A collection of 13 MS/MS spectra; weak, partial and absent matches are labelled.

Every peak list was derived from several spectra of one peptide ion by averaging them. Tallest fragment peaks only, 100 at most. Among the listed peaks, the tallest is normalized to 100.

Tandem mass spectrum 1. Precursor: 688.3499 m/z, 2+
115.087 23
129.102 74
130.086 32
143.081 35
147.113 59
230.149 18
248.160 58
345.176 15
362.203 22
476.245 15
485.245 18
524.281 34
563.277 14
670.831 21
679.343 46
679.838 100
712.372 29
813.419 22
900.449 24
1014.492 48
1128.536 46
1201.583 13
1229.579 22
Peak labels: 147.113 is y1 | 248.160 is y2 | 362.203 is y3 | 476.245 is y4 | 563.277 is y5 | 524.281 is y9++ | 143.081 is b2 | 485.245 is b5 | 712.372 is b7 | 813.419 is b8 | 900.449 is b9 | 1014.492 is b10 | 1128.536 is b11 | 1229.579 is b12 | 129.102 is y1-H2O | 130.086 is y1-NH3 | 230.149 is y2-H2O | 345.176 is y3-NH3 | 115.087 is a2 | 1201.583 is a12 | 679.343 is precursor-H2O++ | 679.838 is precursor-NH3++
Match: AAADRLNTSNNTK
Estimated confidence: 99%
Cleavages seen: 9 of 12 | From protein: Endolytic peptidoglycan transglycosylase RlpA (rlpA, P10100)

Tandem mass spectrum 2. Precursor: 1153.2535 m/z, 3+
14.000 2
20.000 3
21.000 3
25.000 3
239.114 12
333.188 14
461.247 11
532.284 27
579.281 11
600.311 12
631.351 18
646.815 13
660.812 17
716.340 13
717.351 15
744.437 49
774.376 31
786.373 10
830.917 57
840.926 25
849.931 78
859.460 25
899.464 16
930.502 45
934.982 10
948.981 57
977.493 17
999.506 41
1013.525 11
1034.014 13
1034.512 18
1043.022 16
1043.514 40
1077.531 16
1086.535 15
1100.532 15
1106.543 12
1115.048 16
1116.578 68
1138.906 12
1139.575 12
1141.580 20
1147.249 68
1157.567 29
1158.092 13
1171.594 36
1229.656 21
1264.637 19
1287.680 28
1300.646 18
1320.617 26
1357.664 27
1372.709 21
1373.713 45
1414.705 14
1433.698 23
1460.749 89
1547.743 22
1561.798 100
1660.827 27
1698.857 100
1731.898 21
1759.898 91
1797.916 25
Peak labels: 333.188 is y3 | 461.247 is y4 | 532.284 is y5 | 631.351 is y6 | 744.437 is y7 | 859.460 is y8 | 930.502 is y9 | 1116.578 is y10 | 1229.656 is y11 | 1373.713 is y13 | 1460.749 is y14 | 1561.798 is y15 | 1698.857 is y16 | 849.931 is y16++ | 1797.916 is y17 | 899.464 is y17++ | 600.311 is b6 | 786.373 is b8 | 1043.514 is b11 | 1100.532 is b12 | 579.281 is b13++ | 1320.617 is b14 | 660.812 is b14++ | 1433.698 is b15 | 717.351 is b15++ | 1547.743 is b16 | 774.376 is b16++ | 1660.827 is b17 | 830.917 is b17++ | 1759.898 is b18 | 948.981 is b19++ | 999.506 is b20++ | 1043.022 is b21++ | 1086.535 is b22++ | 1115.048 is b23++ | 1171.594 is b24++ | 1264.637 is b25++ | 1357.664 is b27++ | 840.926 is y16-H2O++ | 1034.014 is b21-H2O++ | 1034.512 is b21-NH3++ | 1077.531 is b22-H2O++ | 1106.543 is b23-NH3++ | 1731.898 is a18 | 1147.249 is precursor-H2O+++ | 239.114 is internal HT
Match: AGTVRDDAGSLGGYLNLVHTSSGLWADIVAQGTR
Estimated confidence: 99%
Cleavages seen: 23 of 33 | From protein: Antigen 43 (flu, P39180)

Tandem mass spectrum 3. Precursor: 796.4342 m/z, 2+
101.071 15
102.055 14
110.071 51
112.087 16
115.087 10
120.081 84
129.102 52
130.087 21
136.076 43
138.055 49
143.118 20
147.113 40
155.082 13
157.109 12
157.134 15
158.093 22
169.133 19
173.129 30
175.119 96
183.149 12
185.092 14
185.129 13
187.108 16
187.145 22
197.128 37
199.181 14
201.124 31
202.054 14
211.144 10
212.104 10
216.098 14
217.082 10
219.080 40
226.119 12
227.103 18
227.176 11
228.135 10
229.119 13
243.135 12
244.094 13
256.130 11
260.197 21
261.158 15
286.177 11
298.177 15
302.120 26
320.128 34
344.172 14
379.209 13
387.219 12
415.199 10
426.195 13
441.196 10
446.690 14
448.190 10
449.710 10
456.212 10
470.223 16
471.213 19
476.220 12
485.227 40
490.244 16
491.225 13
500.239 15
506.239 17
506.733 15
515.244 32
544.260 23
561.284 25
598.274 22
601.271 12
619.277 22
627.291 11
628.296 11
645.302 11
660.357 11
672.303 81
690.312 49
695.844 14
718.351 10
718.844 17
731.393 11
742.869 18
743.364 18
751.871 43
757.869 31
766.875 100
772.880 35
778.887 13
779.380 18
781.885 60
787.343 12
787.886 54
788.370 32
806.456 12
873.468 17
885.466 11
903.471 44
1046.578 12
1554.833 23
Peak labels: 147.113 is y1 | 260.197 is y2 | 561.284 is y5 | 660.357 is y6 | 731.393 is y7 | 1046.578 is y10 | 219.080 is b2 | 320.128 is b3 | 129.102 is y1-H2O | 130.087 is y1-NH3 | 544.260 is y5-NH3 | 155.082 is b2-CH4SO | 256.130 is b3-CH4SO | 302.120 is b3-H2O | 415.199 is b4-H2O
Match: AM(+15.99)TLLTTLAVADDIK
Estimated confidence: 90%
Cleavages seen: 8 of 14 | From protein: Uncharacterized tRNA/rRNA methyltransferase LasT (lasT, P37005)

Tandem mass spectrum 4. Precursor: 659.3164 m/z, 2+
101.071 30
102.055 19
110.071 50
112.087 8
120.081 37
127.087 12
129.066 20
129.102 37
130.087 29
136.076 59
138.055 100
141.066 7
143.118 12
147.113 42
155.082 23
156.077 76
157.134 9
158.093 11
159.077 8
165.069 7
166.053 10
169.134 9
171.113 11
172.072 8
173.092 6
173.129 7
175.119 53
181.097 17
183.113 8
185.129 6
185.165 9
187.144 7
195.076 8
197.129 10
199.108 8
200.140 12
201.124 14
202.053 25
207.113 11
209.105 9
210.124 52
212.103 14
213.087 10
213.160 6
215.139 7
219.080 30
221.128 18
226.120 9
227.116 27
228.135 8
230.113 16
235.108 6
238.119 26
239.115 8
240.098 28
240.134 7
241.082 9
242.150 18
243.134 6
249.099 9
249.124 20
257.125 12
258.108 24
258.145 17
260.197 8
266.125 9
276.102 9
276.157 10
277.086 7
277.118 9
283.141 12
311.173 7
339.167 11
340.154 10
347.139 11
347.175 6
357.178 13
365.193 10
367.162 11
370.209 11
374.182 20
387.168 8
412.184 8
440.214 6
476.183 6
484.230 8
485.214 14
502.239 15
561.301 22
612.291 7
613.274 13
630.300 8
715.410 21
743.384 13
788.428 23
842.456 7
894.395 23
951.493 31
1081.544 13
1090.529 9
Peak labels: 156.077 is y1 | 227.116 is y2 | 374.182 is y3 | 502.239 is y4 | 630.300 is y5 | 743.384 is y6 | 842.456 is y7 | 219.080 is b2 | 347.139 is b3 | 476.183 is b4 | 209.105 is y2-H2O | 484.230 is y4-H2O | 485.214 is y4-NH3 | 613.274 is y5-NH3 | 1081.544 is y9-H2O | 155.082 is b2-CH4SO | 283.141 is b3-CH4SO | 412.184 is b4-CH4SO | 339.167 is internal QEV-H2O | 347.175 is internal QFA | 357.178 is internal QEV | 370.209 is internal LQQ | 101.071 is Imm-Q | 102.055 is Imm-E | 110.071 is Imm-H | 120.081 is Imm-F
Match: AM(+15.99)QEVLQQFAH
Estimated confidence: 99%
Cleavages seen: 9 of 10 | From protein: 2-oxoglutarate dehydrogenase E1 component (sucA, P0AFG3)

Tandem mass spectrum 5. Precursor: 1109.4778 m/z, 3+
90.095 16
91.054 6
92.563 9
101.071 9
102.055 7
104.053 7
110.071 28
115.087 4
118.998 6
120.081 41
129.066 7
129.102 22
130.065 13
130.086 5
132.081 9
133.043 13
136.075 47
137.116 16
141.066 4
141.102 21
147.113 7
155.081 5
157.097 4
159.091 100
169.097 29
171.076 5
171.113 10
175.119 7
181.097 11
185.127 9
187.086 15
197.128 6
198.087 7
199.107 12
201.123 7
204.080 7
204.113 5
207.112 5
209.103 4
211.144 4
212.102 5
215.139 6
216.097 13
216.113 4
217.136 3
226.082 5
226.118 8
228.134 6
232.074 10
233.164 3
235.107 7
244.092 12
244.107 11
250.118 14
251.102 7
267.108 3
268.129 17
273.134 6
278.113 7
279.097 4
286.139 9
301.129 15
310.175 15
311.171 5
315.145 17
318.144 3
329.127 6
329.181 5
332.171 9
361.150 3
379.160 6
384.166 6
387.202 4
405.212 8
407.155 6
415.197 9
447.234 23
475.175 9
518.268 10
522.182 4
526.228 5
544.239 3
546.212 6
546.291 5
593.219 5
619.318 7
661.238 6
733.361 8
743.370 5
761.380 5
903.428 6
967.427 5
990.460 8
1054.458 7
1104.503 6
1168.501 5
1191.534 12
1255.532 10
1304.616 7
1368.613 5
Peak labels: 147.113 is y1 | 310.175 is y2 | 447.234 is y3 | 518.268 is y4 | 619.318 is y5 | 733.361 is y6 | 967.427 is y8 | 1054.458 is y9 | 1168.501 is y10 | 1255.532 is y11 | 1368.613 is y12 | 129.066 is b2 | 315.145 is b3 | 475.175 is b4 | 546.212 is b5 | 661.238 is b6 | 129.102 is y1-H2O | 130.086 is y1-NH3 | 903.428 is y8-CH4SO | 990.460 is y9-CH4SO | 1104.503 is y10-CH4SO | 1191.534 is y11-CH4SO | 1304.616 is y12-CH4SO | 101.071 is a2 | 268.129 is internal PTS-H2O | 286.139 is internal PTS | 311.171 is internal LNT-H2O | 329.181 is internal LNT | 407.155 is internal YNE | 522.182 is internal DYNE | 546.291 is internal PTSFL | 102.055 is Imm-E | 104.053 is Imm-M | 110.071 is Imm-H | 120.081 is Imm-F | 133.043 is Imm-C(cam) | 136.075 is Imm-Y | 159.091 is Imm-W
Match: AGWC(+57.02)ADYNEPTSFLNTMLSNSSM(+15.99)NTAHYK
Estimated confidence: 99%
Cleavages seen: 16 of 28 | From protein: Periplasmic oligopeptide-binding protein OppA (oppA, P23843)

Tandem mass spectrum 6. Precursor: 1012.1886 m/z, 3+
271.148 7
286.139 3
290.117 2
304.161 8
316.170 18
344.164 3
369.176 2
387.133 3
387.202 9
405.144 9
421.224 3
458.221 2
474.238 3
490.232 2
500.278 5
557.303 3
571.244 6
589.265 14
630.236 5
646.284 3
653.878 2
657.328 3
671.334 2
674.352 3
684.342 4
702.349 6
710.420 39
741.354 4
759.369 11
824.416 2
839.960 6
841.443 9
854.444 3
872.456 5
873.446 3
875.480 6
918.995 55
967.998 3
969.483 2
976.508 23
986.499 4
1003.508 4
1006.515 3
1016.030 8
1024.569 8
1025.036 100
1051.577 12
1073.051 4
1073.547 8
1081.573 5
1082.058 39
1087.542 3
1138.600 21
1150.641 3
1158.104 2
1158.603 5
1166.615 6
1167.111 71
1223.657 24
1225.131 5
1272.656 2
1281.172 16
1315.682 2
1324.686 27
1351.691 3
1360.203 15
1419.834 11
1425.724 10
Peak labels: 304.161 is y2 | 841.443 is y7 | 421.224 is y7++ | 1051.577 is y9 | 1150.641 is y10 | 653.878 is y11++ | 1419.834 is y12 | 710.420 is y12++ | 839.960 is y15++ | 875.480 is y16++ | 918.995 is y17++ | 976.508 is y18++ | 1025.036 is y19++ | 1082.058 is y20++ | 1138.600 is y21++ | 1167.111 is y22++ | 1223.657 is y23++ | 1281.172 is y24++ | 1324.686 is y25++ | 1360.203 is y26++ | 1425.724 is y27++ | 316.170 is b3 | 474.238 is b5 | 589.265 is b6 | 702.349 is b7 | 759.369 is b8 | 872.456 is b9 | 986.499 is b10 | 824.416 is y7-NH3 | 967.998 is y18-NH3++ | 1016.030 is y19-H2O++ | 1073.051 is y20-H2O++ | 1073.547 is y20-NH3++ | 1158.104 is y22-H2O++ | 1158.603 is y22-NH3++ | 1272.656 is y24-NH3++ | 1315.682 is y25-H2O++ | 1351.691 is y26-NH3++ | 684.342 is b7-H2O | 741.354 is b8-H2O | 854.444 is b9-H2O | 674.352 is a7 | 1006.515 is precursor-NH3+++ | 286.139 is internal DLG | 290.117 is internal MAS | 405.144 is internal MASD | 873.446 is b9 isotope
Match: AIMASDLGLNPN(+0.98)SAGSDIRVPLPPLTEER
Estimated confidence: 99%
Cleavages seen: 19 of 28 | From protein: Ribosome-recycling factor (frr, P0A805)

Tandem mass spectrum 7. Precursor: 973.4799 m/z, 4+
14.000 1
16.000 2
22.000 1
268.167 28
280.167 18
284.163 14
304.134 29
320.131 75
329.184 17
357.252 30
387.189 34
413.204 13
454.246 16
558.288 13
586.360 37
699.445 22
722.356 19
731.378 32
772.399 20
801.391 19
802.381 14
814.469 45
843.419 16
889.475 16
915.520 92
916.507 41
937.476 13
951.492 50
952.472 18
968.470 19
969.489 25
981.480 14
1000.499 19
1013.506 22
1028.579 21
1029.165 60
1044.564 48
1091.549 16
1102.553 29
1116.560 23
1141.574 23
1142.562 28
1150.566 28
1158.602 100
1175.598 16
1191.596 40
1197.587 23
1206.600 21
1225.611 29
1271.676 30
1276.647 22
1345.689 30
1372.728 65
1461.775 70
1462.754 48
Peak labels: 357.252 is y3 | 586.360 is y5 | 699.445 is y6 | 814.469 is y7 | 915.520 is y8 | 1044.564 is y9 | 1158.602 is y10 | 1271.676 is y11 | 1372.728 is y12 | 731.378 is y20+++ | 320.131 is b3 | 981.480 is b16++ | 1102.553 is b19++ | 1141.574 is y10-NH3 | 1276.647 is b11-CH4SO | 268.167 is internal PVA | 329.184 is internal TLN | 454.246 is internal PVAW | 1142.562 is y10-NH3 isotope
Match: AM(+15.99)TPVAWWMLHEETVYKGGDTVTLNETDLTQIPK
Estimated confidence: 50%
Competing matches: AMTPVAWWM(+15.99)LHEETVYKGGDTVTLNETDLTQIPK [35%]
From protein: Acid stress chaperone HdeB (hdeB, P0AET2)

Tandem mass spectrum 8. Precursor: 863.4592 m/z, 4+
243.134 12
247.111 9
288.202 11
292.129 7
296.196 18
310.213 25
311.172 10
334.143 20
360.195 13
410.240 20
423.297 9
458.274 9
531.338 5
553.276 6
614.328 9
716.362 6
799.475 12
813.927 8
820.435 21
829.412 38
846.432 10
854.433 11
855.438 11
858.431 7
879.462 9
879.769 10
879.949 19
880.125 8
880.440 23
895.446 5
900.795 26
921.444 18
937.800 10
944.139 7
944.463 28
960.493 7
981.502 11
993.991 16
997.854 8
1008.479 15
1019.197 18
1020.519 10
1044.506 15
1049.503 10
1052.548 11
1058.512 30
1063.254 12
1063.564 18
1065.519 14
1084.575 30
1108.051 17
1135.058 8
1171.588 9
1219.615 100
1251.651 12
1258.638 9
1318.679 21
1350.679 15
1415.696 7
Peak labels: 531.338 is y4 | 458.274 is y8++ | 716.362 is y13++ | 829.412 is y15++ | 553.276 is y15+++ | 879.949 is y16++ | 944.463 is y17++ | 993.991 is y18++ | 1058.512 is y19++ | 1108.051 is y20++ | 1350.679 is y24++ | 900.795 is y24+++ | 981.502 is y26+++ | 1019.197 is y27+++ | 1084.575 is y29+++ | 1171.588 is y11-NH3 | 1049.503 is y19-H2O++ | 1318.679 is y24-CH4SO++ | 310.213 is internal PVL | 423.297 is internal PVLL | 880.440 is y16++ isotope
Match: AKPVLLEPIM(+15.99)KVEVETPEENTGDVIGDLSRR
Estimated confidence: 90%
Cleavages seen: 13 of 30 | From protein: Elongation factor G (fusA, P0A6M8)

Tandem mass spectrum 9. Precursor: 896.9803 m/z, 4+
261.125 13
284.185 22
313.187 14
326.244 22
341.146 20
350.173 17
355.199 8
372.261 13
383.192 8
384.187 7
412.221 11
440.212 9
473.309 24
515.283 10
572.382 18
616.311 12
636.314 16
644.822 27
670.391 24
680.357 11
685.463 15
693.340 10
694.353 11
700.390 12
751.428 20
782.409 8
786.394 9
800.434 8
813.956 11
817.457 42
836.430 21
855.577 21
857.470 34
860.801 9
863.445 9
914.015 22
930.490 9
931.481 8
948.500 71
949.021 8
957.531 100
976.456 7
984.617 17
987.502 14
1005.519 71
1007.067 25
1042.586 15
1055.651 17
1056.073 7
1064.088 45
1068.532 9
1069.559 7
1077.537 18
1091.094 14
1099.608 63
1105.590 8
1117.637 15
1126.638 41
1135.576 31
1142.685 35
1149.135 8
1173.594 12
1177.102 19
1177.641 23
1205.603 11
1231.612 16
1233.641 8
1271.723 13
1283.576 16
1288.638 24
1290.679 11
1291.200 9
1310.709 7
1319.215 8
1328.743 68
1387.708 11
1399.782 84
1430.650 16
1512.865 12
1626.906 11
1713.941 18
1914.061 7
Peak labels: 372.261 is y3 | 473.309 is y4 | 572.382 is y5 | 685.463 is y6 | 984.617 is y9 | 1055.651 is y10 | 1142.685 is y11 | 1271.723 is y12 | 1328.743 is y13 | 1399.782 is y14 | 700.390 is y14++ | 1512.865 is y15 | 1626.906 is y16 | 813.956 is y16++ | 1713.941 is y17 | 857.470 is y17++ | 914.015 is y18++ | 1914.061 is y19 | 957.531 is y19++ | 1007.067 is y20++ | 1064.088 is y21++ | 1099.608 is y22++ | 1149.135 is y23++ | 1177.641 is y24++ | 860.801 is y26+++ | 1319.215 is y27++ | 313.187 is b4 | 670.391 is b7 | 817.457 is b8 | 948.500 is b9 | 1005.519 is b10 | 1231.612 is b12 | 616.311 is b12++ | 1288.638 is b13 | 644.822 is b13++ | 1387.708 is b14 | 694.353 is b14++ | 836.430 is b17++ | 949.021 is y19-NH3++ | 1091.094 is y22-NH3++ | 800.434 is b8-NH3 | 930.490 is b9-H2O | 931.481 is b9-NH3 | 987.502 is b10-H2O | 636.314 is b13-NH3++ | 326.244 is internal LLV | 341.146 is internal GPEG | 383.192 is internal PEGV
Match: AAGLKTQFMGPEGVANVSLSNIAGESAEGLLVTKPK
Estimated confidence: 99%
Cleavages seen: 25 of 35 | From protein: Leu/Ile/Val-binding protein (livJ, P0AD96)

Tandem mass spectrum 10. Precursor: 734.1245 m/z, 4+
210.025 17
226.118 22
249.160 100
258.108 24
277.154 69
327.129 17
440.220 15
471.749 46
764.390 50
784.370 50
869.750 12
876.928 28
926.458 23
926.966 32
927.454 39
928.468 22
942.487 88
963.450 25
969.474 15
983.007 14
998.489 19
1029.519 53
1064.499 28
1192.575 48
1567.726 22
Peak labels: 764.390 is y6 | 927.454 is y7 | 998.489 is y8 | 1567.726 is y13 | 784.370 is y13++ | 876.928 is y15++ | 926.458 is y16++ | 983.007 is y17++ | 969.474 is b8 | 327.129 is internal PDN | 926.966 is y16++ isotope | 928.468 is y7 isotope
Match: AKKPDNWEIVGKPQSQEAYGC(+57.02)MLRK
Estimated confidence: 90%
Cleavages seen: 7 of 24 | From protein: Glutamate/aspartate import solute-binding protein (gltI, P37902)

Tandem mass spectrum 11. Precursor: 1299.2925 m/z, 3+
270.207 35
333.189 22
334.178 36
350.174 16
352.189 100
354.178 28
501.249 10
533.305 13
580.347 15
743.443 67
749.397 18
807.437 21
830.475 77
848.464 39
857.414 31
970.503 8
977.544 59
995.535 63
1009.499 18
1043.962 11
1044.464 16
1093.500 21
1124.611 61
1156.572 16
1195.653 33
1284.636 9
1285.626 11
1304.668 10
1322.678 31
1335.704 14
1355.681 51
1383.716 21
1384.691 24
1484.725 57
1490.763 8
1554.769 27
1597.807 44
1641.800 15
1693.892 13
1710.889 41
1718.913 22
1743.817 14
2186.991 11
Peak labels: 333.189 is y3 | 533.305 is y5 | 743.443 is y7 | 830.475 is y8 | 977.544 is y9 | 1124.611 is y10 | 1195.653 is y11 | 1355.681 is y12 | 1484.725 is y13 | 1597.807 is y14 | 1710.889 is y15 | 501.249 is b6 | 1043.962 is b21++ | 1093.500 is b22++ | 1044.464 is b21++ isotope
Match: ALAMGGIFGGEHSGVN(+0.98)DETQNVLLEC(+57.02)AFFSPLSITGR
Estimated confidence: 65%
Competing matches: ALAMGGIFGGEHSGVNDETQN(+0.98)VLLEC(+57.02)AFFSPLSITGR [20%]
From protein: Phenylalanine--tRNA ligase beta subunit (pheT, P07395)

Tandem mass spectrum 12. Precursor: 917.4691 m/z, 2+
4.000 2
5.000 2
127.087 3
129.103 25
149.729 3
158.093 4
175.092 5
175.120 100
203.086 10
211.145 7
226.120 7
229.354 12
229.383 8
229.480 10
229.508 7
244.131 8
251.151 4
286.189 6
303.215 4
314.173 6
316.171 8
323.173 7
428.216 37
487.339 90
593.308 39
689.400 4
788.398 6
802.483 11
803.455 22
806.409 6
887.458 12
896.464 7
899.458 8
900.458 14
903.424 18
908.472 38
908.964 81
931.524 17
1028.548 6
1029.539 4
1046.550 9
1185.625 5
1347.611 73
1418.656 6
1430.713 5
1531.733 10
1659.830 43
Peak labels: 175.120 is y1 | 303.215 is y2 | 487.339 is y4 | 689.400 is y6 | 802.483 is y7 | 931.524 is y8 | 1046.550 is y9 | 203.086 is b2 | 316.171 is b3 | 788.398 is b7 | 903.424 is b8 | 1347.611 is b12 | 1418.656 is b13 | 1531.733 is b14 | 1659.830 is b15 | 158.093 is y1-NH3 | 286.189 is y2-NH3 | 1028.548 is y9-H2O | 1185.625 is y10-NH3 | 1430.713 is y12-NH3 | 175.092 is a2 | 908.472 is precursor-H2O++ | 908.964 is precursor-NH3++ | 1029.539 is y9-H2O isotope
Match: AMLANMRDELSDALKR
Estimated confidence: 99%
Cleavages seen: 10 of 15 | From protein: Nus factor SuhB (suhB, P0ADG4)

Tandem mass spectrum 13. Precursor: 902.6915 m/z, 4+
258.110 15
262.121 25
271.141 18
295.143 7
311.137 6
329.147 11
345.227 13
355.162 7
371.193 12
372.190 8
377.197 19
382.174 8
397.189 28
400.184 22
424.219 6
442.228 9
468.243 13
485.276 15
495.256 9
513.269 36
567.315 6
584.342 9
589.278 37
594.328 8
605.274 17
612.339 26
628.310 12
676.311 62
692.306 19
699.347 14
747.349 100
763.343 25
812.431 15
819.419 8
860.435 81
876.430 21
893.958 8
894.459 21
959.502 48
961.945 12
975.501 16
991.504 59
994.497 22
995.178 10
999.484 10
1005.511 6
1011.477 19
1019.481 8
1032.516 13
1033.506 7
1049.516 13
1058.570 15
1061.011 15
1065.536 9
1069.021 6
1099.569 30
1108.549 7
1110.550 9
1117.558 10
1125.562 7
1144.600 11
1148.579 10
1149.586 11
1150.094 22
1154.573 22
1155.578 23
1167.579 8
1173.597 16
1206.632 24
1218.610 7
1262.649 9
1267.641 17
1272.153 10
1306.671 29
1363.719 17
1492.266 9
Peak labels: 377.197 is y3 | 589.278 is y5 | 295.143 is y5++ | 676.311 is y6 | 747.349 is y7 | 860.435 is y8 | 959.502 is y9 | 1058.570 is y10 | 1173.597 is y11 | 999.484 is y27+++ | 271.141 is b4 | 400.184 is b5 | 513.269 is b6 | 612.339 is b7 | 1155.578 is y11-H2O | 382.174 is b5-H2O | 495.256 is b6-H2O | 594.328 is b7-H2O | 372.190 is a5 | 485.276 is a6 | 584.342 is a7 | 258.110 is internal GAE | 262.121 is internal NF | 329.147 is internal AGAE | 371.193 is internal GAEL
Match: AAGAELVGMEDLADQIKKGEM(+15.99)NFDVVIASPDAMR
Estimated confidence: 50%
Competing matches: AAGAELVGM(+15.99)EDLADQIKKGEMNFDVVIASPDAMR [40%]
From protein: Large ribosomal subunit protein uL1 (rplA, P0A7L0)

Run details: The sample is from Escherichia coli. The spectra were recorded with HCD fragmentation.